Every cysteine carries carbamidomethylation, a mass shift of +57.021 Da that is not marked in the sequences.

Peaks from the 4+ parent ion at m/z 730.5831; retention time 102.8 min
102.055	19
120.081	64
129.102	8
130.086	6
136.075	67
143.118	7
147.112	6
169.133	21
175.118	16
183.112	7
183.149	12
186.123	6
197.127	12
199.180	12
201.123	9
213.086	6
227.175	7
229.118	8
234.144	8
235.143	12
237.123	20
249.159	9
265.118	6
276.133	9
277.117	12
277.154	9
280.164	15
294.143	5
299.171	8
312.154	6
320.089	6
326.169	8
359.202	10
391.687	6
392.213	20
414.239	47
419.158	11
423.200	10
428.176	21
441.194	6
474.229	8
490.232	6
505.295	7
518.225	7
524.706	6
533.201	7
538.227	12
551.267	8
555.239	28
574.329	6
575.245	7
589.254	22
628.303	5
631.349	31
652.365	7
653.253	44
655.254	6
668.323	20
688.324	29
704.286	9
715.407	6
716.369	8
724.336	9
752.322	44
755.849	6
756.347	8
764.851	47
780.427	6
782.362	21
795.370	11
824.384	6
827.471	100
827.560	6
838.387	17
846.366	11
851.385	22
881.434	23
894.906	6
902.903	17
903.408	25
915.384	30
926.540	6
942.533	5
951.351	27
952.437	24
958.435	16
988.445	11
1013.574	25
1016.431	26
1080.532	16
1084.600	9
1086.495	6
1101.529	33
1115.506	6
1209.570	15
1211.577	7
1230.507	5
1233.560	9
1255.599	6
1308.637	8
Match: LPDSFRPSSNPGTGDFEVTYVDDTM[+15.9949]R
Confidence: 99%
Also possible: none found
Mods: oxidation on M25
Chemical formula: C125H187N33O46S
Precursor error: +0.1 ppm
Matched intensity: 45%
Backbone bonds with an ion: 14 of 25
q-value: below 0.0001
Residues whose order the peaks leave open: L1-D3, S4-R6, P7-N10, P11-G12, T13-D15, T24-M25
Peak labels: 102.055 (imm. E), 120.081 (imm. F), 136.075 (imm. Y), 175.118 (y1), 183.149 (a2), 326.169 (b3), 359.202 (y3-CH4SO), 423.200 (y3), 428.176 (internal-PGTGD), 474.229 (y4-CH4SO), 538.227 (y4), 551.267 (b10++), 575.245 (internal-PGTGDF), 589.254 (y5-CH4SO), 628.303 (b12++), 653.253 (y5), 688.324 (y6-CH4SO), 716.369 (b6), 752.322 (y6), 755.849 (b15-H2O++), 756.347 (b15-H2O++ isotope), 764.851 (b15++), 838.387 (b16++), 851.385 (y7-CH4SO), 902.903 (b17++), 903.408 (b17++ isotope), 915.384 (y7), 952.437 (b18++), 1016.431 (y8), 1101.529 (b10), 1115.506 (y9), 1255.599 (b12)

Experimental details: Recorded for this sample: organism: Arabidopsis thaliana; strain: Col-0; material: purified chloroplasts from rosette leaves; time: about 9 weeks after sowing; medium: potting mix, short day (10 h light); extract: PreOmics iST lysis, S-trap tryptic digest. Proteins were proteolysed with trypsin. How were the spectra acquired? On Q Exactive HF, using HCD.